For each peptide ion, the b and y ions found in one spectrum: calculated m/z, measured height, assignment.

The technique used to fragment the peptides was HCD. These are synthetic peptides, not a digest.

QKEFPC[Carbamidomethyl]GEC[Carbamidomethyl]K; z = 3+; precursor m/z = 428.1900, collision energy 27
- 147.113 | 13 = y(1)
- 247.107 | 3 = y(4)^2
- 257.161 | 1 = b(2)
- 307.143 | 44 = y(2)
- 315.666 | 8 = b(5)^2
- 327.123 | 2 = y(5)^2
- 375.649 | 54 = y(6)^2
- 386.203 | 4 = b(3)
- 436.186 | 5 = y(3)
- 449.183 | 1 = y(7)^2
- 493.208 | 100 = y(4)
- 533.272 | 12 = b(4)
- 577.752 | 8 = y(9)^2
- 630.325 | 8 = b(5)
- 653.238 | 61 = y(5)
- 750.291 | 39 = y(6)
- 897.359 | 6 = y(7)
- 1026.402 | 2 = y(8)

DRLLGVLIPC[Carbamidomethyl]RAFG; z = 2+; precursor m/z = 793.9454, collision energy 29
- 223.108 | 2 = y(2)
- 272.135 | 5 = b(2)
- 385.219 | 1 = b(3)
- 498.303 | 1 = b(4)
- 647.377 | 12 = b(11)^2
- 682.895 | 5 = b(12)^2
- 707.329 | 17 = y(6)
- 736.432 | 100 = y(13)^2
- 756.429 | 8 = b(13)^2
- 767.477 | 3 = b(7)
- 820.413 | 4 = y(7)
- 880.561 | 17 = b(8)
- 933.497 | 5 = y(8)
- 1032.566 | 1 = y(9)
- 1089.587 | 7 = y(10)
- 1202.671 | 3 = y(11)
- 1315.755 | 4 = y(12)

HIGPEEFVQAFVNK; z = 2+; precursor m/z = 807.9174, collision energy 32
- 147.113 | 14 = y(1)
- 251.150 | 100 = b(2)
- 261.156 | 52 = y(2)
- 308.172 | 13 = b(3)
- 360.224 | 20 = y(3)
- 405.693 | 9 = b(7)^2
- 455.227 | 17 = b(8)^2
- 507.293 | 17 = y(4)
- 519.256 | 7 = b(9)^2
- 534.267 | 5 = b(5)
- 554.775 | 19 = b(10)^2
- 578.330 | 20 = y(5)
- 628.309 | 2 = b(11)^2
- 654.335 | 8 = y(11)^2
- 663.310 | 13 = b(6)
- 682.846 | 2 = y(12)^2
- 706.388 | 16 = y(6)
- 739.388 | 3 = y(13)^2
- 805.457 | 12 = y(7)
- 810.378 | 29 = b(7)
- 909.446 | 22 = b(8)
- 952.525 | 11 = y(8)
- 1037.505 | 17 = b(9)
- 1081.568 | 9 = y(9)
- 1108.542 | 37 = b(10)
- 1210.610 | 5 = y(10)
- 1255.611 | 35 = b(11)
- 1307.663 | 15 = y(11)
- 1354.679 | 17 = b(12)
- 1364.684 | 88 = y(12)
- 1468.722 | 4 = b(13)
- 1477.769 | 10 = y(13)